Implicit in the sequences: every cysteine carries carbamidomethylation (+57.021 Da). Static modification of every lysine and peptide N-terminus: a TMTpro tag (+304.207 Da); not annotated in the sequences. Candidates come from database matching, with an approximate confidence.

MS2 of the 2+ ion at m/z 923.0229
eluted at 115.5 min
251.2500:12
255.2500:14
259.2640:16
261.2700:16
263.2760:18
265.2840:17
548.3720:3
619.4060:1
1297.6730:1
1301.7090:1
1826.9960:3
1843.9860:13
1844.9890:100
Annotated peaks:
548.3720: y2
619.4060: y3
1297.6730: b9
Best hit: MLTGLNYEAPK
ID confidence: 0.60
Precursor neutral mass: 1844.031 Da

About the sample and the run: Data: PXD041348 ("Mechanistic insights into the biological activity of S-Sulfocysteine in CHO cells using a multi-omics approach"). Biological source: Cricetulus griseus. Sample details: run type: fraction series; strain: CHO-K1 GS; material: cells; extract: tryptic peptides, high pH reversed-phase fraction; fraction: fraction 3. Digestion of the proteins employed trypsin. Instrument used: timsTOF Pro.